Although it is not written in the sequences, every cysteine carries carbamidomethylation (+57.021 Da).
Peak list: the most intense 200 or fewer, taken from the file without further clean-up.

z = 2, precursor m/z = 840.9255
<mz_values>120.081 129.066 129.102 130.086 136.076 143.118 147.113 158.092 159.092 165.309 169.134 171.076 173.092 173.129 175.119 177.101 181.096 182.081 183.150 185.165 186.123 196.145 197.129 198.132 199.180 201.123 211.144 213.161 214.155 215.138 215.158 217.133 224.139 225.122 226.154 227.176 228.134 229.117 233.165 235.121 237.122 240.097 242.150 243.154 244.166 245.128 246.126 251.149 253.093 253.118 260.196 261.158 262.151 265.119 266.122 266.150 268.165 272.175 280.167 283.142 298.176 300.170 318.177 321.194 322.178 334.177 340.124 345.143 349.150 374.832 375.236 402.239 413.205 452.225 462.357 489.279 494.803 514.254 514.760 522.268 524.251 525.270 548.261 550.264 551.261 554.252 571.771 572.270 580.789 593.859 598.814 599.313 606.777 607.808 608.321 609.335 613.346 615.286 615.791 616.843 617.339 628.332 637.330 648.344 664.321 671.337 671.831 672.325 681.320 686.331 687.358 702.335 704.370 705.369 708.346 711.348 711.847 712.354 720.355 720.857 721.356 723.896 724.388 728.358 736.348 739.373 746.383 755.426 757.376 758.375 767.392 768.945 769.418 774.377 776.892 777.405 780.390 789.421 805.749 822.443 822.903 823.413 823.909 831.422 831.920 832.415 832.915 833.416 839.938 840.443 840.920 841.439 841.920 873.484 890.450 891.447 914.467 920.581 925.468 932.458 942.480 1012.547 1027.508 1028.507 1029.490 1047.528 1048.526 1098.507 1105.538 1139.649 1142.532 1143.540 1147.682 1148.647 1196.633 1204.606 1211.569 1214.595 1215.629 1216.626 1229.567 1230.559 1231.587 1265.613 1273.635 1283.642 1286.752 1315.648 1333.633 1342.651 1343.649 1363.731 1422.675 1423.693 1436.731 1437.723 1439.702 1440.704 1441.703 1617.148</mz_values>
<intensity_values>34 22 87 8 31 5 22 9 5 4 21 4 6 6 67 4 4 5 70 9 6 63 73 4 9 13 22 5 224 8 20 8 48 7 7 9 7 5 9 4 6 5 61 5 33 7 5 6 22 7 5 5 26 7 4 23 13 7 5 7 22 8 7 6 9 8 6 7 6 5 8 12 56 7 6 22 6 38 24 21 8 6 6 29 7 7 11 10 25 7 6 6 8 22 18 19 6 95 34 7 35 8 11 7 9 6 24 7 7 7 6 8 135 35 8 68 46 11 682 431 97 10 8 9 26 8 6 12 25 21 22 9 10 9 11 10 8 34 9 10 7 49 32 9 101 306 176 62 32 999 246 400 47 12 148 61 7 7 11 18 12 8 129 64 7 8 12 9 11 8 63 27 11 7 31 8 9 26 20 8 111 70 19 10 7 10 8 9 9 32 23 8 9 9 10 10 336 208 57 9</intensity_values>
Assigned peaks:
- 175.12: y_1 +R
- 262.15: y_2 +S
- 375.24: y_3 +L
- 489.28: y_4 +N
- 617.34: y_5 +Q
- 704.37: y_6 +S
- 890.45: y_7 +W
- 1027.51: y_8 +H
- 514.25: y_8²⁺
- 1142.53: y_9 +D
- 571.77: y_9²⁺
- 1229.57: y_10 +S
- 615.29: y_10²⁺
- 1342.65: y_11 +I
- 671.83: y_11²⁺
- 1439.70: y_12 +P
- 720.36: y_12²⁺
- 776.89: y_13²⁺ +I
- 242.15: b_2 +QI
- 158.09: y_1-NH3
- 245.13: y_2-NH3
- 606.78: y_10-NH3²⁺
- 1422.68: y_12-NH3
- 711.35: y_12-H2O²⁺
- 224.14: b_2-H2O
- 225.12: b_2-NH3
- 321.19: b_3-H2O
- 322.18: b_3-NH3
- 774.38: b_7-NH3
- 524.25: b_9-NH3²⁺
- 214.16: a_2
- 831.92: prec-H2O²⁺
- 832.42: prec-NH3²⁺
- 173.13: int IS-CO
- 183.15: int IP-CO
- 201.12: int IS
- 211.14: int IP
- 228.13: int NL
- 253.09: int DH
- 280.17: int PIS-H2O
- 298.18: int PIS
- 340.12: int SDH
- 413.21: int PISD
- 550.26: int PISDH
- 159.09: Imm-W
- 215.16: a_2 isotope
- 243.15: b_2 isotope
- 514.76: y_8²⁺ isotope
- 572.27: y_9²⁺ isotope
- 615.79: y_10²⁺ isotope
- 705.37: y_6 isotope
- 711.85: y_12-H2O²⁺ isotope
- 712.35: y_12-H2O²⁺ 2nd isotope
- 720.86: y_12²⁺ isotope
- 721.36: y_12²⁺ 2nd isotope
- 832.92: prec-NH3²⁺ isotope
- 833.42: prec-NH3²⁺ 2nd isotope
- 891.45: y_7 isotope
- 1028.51: y_8 isotope
- 1143.54: y_9 isotope
- 1343.65: y_11 isotope
- 1440.70: y_12 isotope
- 1441.70: y_12 2nd isotope
Assignment: QIPISDHWSQNLSR (99%)
Chemical formula: C73H113N23O23
Precursor mass error: -0.9 ppm
Observed mass: 1679.836 Da
Order not shown by the fragments: none

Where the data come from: This sample is of Homo sapiens origin. Experimental condition: run type: fraction series; strain: Hep3B; material: cells; health: hepatocellular carcinoma; method: Q Exactive, data-dependent LC-MS/MS; fraction: fraction 9. For these spectra the fragmentation method was HCD.